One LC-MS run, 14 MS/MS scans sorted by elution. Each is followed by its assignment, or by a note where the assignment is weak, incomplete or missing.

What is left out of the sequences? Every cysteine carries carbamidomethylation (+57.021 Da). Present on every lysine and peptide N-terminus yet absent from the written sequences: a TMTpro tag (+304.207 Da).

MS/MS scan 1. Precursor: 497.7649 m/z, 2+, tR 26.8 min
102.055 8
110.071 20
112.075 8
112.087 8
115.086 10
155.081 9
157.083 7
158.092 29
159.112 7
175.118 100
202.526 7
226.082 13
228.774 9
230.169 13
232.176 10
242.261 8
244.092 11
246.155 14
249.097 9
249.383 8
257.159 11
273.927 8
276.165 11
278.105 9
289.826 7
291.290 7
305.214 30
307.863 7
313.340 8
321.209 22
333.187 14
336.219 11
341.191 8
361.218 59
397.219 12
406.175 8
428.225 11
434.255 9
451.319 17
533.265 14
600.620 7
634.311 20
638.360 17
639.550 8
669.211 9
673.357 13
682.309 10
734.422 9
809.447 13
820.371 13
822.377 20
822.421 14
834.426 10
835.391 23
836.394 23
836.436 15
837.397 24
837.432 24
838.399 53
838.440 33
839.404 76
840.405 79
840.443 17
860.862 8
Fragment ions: none made
Rank 1: unassigned

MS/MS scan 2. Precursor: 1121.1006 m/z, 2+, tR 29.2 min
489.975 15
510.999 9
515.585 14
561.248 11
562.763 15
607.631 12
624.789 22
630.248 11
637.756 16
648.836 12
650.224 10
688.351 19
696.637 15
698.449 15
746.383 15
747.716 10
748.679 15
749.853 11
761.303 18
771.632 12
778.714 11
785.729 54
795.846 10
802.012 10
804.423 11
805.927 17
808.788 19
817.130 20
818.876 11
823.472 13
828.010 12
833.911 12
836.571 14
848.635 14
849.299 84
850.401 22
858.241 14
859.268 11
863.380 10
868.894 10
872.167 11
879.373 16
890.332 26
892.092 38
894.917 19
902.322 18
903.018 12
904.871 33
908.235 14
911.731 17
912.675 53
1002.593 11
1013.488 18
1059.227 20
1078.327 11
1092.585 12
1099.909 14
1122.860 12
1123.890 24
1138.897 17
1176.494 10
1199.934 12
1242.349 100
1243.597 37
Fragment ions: none made
Rank 1: no peptide assigned

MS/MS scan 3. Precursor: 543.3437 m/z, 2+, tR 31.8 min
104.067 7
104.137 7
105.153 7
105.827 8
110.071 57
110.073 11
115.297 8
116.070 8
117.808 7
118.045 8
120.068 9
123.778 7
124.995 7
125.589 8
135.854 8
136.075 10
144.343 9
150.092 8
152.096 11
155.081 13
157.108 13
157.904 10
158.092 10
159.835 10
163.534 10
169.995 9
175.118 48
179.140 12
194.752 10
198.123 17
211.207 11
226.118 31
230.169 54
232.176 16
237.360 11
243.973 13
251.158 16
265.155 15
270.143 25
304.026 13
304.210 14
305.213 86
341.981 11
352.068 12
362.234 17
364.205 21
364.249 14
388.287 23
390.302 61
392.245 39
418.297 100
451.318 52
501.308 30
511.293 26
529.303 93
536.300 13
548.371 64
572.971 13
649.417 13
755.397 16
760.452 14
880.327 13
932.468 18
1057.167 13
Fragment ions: none made
Rank 1: not identified

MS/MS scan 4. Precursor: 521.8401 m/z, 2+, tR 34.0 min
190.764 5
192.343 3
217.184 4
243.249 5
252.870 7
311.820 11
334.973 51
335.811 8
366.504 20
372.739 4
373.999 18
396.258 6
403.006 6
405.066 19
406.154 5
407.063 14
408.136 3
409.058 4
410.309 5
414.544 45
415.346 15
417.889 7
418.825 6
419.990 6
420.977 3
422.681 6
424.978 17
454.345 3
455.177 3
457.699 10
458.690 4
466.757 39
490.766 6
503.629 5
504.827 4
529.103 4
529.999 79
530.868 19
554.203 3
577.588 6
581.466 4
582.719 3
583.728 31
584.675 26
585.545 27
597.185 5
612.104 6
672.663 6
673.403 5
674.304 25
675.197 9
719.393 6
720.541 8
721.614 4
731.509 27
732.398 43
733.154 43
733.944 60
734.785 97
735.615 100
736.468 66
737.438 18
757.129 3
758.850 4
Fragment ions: none made
Rank 1: no reliable match

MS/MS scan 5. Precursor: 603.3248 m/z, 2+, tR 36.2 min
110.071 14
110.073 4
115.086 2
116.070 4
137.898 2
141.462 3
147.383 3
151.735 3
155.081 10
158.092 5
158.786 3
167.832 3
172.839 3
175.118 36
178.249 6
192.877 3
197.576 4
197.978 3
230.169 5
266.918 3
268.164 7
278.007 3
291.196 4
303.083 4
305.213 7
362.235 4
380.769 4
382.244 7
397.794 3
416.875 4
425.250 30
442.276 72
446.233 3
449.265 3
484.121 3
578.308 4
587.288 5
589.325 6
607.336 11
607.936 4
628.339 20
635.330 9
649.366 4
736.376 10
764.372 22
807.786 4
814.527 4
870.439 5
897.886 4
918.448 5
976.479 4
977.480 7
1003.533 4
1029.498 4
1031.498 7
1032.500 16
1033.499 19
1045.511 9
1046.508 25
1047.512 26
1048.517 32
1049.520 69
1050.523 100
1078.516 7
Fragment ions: 175.118 y1 +R, 442.276 y4 +PGI, 628.339 y6 +GE, 362.235 b1 +G, 449.265 b2 +S, 578.308 b3 +E, 635.330 b4 +G, 764.372 b5 +E, 918.448 b7 +PG, 158.092 y1-NH3, 425.250 y4-NH3, 607.336 a4, 736.376 a5, 268.164 internal PGI, 305.213 intact tag
Rank 1: GSEGEPGIR
Confidence in the match: 0.90
Share of listed intensity explained: 34%
Bonds covered: 7 of 8
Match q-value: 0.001
Protein: Collagen alpha-2(IV) chain (COL4A2, P08572)
Organism: Homo sapiens
Order taken from the database: P6-G7

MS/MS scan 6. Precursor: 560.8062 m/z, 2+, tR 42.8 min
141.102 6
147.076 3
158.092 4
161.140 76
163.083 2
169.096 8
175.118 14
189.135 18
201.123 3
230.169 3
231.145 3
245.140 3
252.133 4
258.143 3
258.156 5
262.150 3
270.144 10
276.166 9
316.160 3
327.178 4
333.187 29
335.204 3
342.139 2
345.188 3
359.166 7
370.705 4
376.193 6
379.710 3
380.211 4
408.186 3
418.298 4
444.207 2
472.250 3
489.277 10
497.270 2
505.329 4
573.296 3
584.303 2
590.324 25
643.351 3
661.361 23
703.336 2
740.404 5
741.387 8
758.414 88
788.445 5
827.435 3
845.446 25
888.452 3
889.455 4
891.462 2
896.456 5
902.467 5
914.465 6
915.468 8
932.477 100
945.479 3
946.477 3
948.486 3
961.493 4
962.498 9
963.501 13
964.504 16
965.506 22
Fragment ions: none made
Rank 1: no reliable match

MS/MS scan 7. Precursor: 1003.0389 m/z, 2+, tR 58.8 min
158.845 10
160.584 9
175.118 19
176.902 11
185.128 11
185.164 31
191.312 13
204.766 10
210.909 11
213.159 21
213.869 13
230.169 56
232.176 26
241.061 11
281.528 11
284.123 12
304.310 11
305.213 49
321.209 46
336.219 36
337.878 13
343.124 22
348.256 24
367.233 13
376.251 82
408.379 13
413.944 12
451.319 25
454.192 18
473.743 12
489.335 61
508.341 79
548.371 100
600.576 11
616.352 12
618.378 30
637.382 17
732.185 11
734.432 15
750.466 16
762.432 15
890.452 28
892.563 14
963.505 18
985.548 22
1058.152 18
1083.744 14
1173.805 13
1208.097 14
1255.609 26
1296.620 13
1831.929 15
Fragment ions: none made
Rank 1: unassigned

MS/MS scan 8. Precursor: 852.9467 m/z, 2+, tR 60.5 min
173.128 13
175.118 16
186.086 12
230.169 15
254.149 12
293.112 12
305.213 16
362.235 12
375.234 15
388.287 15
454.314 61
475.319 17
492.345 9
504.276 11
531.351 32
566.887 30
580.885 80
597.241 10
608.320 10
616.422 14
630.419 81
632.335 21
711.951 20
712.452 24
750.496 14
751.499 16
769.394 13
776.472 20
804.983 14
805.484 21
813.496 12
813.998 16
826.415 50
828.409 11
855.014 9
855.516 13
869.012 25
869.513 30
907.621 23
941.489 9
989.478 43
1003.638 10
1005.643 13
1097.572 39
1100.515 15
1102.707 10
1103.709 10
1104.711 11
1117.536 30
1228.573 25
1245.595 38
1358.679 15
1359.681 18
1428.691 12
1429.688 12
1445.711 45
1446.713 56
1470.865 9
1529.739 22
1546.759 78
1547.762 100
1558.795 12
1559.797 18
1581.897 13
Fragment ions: 175.118 y1 +R, 1097.572 y9, 608.320 b3 +STD, 828.409 b5 +YG, 941.489 b6 +I, 305.213 intact tag
Rank 1: STDYGIFQINSR
Confidence in the match: 0.50
Other contenders: something else (confidence 0.50)
Another precursor seems to contribute: GLKPGVVYEGQLISIQQYGHQEVTR [z=4] - 375.234 y3, 475.319 b2, 504.276 y4, 632.335 y5, 769.394 y6, 826.415 y7, 907.621 b3, 989.478 y8, 1117.536 y9, 1245.595 y10, 1358.679 y11, 1445.711 y12, 1558.795 y13

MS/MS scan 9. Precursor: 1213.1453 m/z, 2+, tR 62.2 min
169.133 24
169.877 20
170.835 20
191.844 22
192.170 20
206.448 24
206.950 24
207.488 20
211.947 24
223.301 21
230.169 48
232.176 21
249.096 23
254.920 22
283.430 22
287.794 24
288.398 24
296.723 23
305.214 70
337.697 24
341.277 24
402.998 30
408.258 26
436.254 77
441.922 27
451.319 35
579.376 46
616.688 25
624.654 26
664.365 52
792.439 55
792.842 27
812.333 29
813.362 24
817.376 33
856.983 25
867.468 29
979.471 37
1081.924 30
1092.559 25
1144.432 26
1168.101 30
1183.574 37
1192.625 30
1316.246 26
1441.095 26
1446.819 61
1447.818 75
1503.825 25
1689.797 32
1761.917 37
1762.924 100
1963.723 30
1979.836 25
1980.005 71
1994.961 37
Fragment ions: 451.319 y1 +K, 792.439 y4 +PDE, 1446.819 y10, 1761.917 y13 +AED, 436.254 b1 +M, 664.365 b3 +LD, 979.471 b6 +AED, 1092.559 b7 +I, 408.258 a1, 305.214 intact tag, 1447.818 y10+i
Rank 1: MLDAEDIVNTARPDEK
Confidence in the match: 0.85
Other contenders: something else (confidence 0.15)
Share of listed intensity explained: 29%
Bonds covered: 6 of 15
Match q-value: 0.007
Protein: Alpha-actinin-4 (ACTN4, O43707)
Organism: Homo sapiens
Order taken from the database: L2-D3, A4-D6, V8-R12, P13-E15

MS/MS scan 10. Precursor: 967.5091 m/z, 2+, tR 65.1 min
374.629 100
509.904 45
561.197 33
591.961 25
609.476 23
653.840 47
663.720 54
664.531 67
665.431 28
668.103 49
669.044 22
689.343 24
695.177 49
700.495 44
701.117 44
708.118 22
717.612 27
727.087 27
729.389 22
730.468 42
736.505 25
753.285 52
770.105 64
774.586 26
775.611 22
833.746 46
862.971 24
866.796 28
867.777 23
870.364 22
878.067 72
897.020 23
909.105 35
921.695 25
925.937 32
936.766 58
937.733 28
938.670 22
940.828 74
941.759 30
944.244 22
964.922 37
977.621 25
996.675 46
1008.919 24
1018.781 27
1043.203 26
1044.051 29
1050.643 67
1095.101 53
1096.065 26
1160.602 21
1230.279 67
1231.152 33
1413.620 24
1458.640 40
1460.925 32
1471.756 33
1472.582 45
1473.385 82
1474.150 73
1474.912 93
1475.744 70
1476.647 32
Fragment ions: none made
Rank 1: unidentified

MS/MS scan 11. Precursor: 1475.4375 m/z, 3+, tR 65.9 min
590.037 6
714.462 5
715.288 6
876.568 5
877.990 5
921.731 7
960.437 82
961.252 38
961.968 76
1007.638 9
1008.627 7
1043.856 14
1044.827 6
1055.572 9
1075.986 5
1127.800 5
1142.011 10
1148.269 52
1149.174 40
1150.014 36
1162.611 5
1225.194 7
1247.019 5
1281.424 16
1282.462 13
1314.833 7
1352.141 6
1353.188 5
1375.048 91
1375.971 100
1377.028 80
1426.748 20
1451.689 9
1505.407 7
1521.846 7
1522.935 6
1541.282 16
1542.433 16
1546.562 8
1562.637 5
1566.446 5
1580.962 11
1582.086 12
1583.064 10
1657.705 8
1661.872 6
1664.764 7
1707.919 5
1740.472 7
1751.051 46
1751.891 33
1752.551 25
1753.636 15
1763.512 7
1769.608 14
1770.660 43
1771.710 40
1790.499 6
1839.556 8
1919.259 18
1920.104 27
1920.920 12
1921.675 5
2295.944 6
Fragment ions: none made
Rank 1: none found

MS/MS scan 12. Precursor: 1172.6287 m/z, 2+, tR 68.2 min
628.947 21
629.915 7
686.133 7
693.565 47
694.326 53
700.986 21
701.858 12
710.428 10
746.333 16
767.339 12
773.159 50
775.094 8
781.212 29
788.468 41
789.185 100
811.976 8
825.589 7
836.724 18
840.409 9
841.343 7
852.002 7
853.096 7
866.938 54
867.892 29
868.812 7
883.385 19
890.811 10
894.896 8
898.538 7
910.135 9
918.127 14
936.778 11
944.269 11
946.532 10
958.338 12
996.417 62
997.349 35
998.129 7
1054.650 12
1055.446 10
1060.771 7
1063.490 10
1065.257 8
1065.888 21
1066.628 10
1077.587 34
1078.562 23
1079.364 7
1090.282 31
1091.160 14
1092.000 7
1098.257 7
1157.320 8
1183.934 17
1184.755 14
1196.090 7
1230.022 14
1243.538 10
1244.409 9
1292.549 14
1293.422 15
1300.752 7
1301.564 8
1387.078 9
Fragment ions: none made
Rank 1: unidentified

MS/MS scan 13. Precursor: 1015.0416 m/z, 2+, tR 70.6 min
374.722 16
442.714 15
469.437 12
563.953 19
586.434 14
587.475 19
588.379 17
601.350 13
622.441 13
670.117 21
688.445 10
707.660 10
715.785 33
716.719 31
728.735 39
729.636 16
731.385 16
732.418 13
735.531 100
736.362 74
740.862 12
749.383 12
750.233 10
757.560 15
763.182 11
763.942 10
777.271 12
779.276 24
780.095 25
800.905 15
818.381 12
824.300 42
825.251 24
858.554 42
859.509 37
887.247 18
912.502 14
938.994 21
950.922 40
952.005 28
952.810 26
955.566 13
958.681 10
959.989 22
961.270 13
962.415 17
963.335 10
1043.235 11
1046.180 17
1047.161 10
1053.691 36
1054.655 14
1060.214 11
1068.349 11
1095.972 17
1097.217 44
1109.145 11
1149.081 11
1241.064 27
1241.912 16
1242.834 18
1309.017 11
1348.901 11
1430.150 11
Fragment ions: none made
Rank 1: no confident match

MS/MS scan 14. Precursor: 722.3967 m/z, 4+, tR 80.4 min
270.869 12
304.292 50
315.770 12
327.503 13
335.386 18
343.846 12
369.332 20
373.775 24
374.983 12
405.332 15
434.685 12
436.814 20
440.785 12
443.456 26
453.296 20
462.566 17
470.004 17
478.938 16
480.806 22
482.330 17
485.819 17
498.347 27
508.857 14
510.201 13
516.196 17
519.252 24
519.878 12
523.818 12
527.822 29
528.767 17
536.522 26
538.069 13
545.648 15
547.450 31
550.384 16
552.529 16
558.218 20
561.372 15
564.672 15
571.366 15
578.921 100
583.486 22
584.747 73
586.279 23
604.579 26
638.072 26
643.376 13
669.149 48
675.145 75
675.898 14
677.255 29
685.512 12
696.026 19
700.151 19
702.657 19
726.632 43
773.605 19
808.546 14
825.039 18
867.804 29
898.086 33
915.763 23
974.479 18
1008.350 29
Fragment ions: none made
Rank 1: unidentified

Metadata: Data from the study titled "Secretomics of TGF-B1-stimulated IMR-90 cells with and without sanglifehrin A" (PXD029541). The sample is from Homo sapiens. Conditioned medium (secretome) of IMR-90 fibroblasts; trypsin digestion, TMT labelling, pooling and fractionation; LC-MS/MS on an Orbitrap Fusion Lumos. Sample conditions: strain: IMR-90; material: lung fibroblast culture supernatant (secretome); method: TMT multiplexed, Orbitrap Fusion Lumos; extract: tryptic peptides. Proteins were cut into peptides with trypsin.